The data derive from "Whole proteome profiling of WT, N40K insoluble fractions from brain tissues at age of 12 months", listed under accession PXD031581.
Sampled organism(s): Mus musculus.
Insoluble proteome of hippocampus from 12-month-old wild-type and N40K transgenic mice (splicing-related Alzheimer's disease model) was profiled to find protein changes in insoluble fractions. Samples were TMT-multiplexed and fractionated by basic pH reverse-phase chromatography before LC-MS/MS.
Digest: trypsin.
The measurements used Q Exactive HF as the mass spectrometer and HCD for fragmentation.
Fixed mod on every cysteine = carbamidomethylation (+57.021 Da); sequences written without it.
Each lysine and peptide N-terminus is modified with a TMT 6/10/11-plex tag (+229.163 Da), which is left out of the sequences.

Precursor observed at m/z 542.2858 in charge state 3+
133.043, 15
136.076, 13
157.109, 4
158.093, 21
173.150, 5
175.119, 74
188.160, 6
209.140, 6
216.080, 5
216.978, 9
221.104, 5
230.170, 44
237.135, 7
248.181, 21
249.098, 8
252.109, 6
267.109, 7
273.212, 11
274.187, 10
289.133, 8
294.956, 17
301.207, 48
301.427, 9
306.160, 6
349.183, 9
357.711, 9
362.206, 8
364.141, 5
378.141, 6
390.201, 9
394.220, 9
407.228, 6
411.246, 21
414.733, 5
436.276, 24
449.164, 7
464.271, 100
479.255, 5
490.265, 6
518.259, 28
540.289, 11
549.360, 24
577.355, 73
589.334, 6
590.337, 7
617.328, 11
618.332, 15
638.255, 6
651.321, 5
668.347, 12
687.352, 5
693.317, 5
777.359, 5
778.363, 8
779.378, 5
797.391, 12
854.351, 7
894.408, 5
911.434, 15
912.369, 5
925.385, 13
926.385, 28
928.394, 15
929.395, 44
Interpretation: AYLHNEQEHVR
Estimated confidence: near certain
Molecular formula: C68[13C]4H110N21[15N]O21
Precursor error: +2.2 ppm
Matched intensity: 62%
From protein: Serine/threonine-protein kinase LMTK2 (Lmtk2, Q3TYD6)
Protein positions: 223-233
Organism: Mus musculus
Residues the ladder does not order: none
Marked peaks: Y immonium at 136.076, y1-H2O at 157.109, y1-NH3 at 158.093, y1 at 175.119, internal HV-CO at 209.140, cleaved tag at 230.170, internal HV at 237.135, internal EH-H2O at 249.098, internal HN at 252.109, internal EH at 267.109, a1 at 273.212, y2 at 274.187, b1 at 301.207, b4++ at 357.711, y3-NH3 at 394.220, y3 at 411.246, b5++ at 414.733, a2 at 436.276, b2 at 464.271, b6++ at 479.255, y4 at 540.289, a3 at 549.360, b3 at 577.355, y5-NH3 at 651.321, y5 at 668.347, y6-H2O at 779.378, y6 at 797.391, y7-NH3 at 894.408, y7 at 911.434